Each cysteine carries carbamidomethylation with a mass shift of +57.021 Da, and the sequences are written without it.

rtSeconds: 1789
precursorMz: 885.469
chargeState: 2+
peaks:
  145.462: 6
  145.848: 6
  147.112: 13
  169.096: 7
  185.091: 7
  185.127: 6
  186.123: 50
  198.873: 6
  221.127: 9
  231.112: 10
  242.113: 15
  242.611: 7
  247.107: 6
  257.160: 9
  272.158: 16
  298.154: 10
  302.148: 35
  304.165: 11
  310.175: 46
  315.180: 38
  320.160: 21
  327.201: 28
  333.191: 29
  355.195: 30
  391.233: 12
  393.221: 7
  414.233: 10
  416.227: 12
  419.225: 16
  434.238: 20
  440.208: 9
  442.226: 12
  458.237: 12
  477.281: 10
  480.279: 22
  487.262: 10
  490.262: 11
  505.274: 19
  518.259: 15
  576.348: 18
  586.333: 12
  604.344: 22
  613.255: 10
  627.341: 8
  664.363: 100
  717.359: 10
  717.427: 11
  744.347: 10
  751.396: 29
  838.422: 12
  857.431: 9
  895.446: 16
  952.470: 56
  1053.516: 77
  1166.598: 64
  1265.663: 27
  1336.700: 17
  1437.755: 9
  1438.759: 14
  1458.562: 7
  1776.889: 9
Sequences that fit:
* GKFTAVLTGGSSPSGIYK, probability 99%
Calculated monoisotopic mass: 1768.9359 Da | Intensity explained: 78% | Protein match: 6-phosphogluconolactonase (pgl, A5FAH5) | Taxon: Flavobacterium johnsoniae | Precursor neutral mass: 1768.923 Da
Fragment ions: y6 = 664.363, y11 = 1053.516, y12 = 1166.598, y10 = 952.470, b2 = 186.123, y2 = 310.175, b3-H2O = 315.180, internal-FTA-H2O = 302.148, internal-PSGI = 355.195, b3 = 333.191, y7 = 751.396, y13 = 1265.663, b6 = 604.344, y4 = 480.279, internal-FTA = 320.160, b4 = 434.238, b5 = 505.274, a6 = 576.348, y14 = 1336.700, internal-FTAV = 419.225, y9 = 895.446, internal-TAV = 272.158, y11-H2O++ = 518.259, internal-PSG = 242.113, y15 iso1 = 1438.759, y1 = 147.112, b6-H2O = 586.333, b4-H2O = 416.227, y8 = 838.422, b7 = 717.427, b5-H2O = 487.262, a5 = 477.281, y15 = 1437.755, b2-NH3 = 169.096, internal-SP = 185.091

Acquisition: The sample was obtained from Flavobacterium johnsoniae UW101. Sample details: strain: UW101; material: soluble fraction; extract: SDS-PAGE gel bands, trypsin digest. Protein cleavage by trypsin. Data acquired on Orbitrap Fusion Lumos.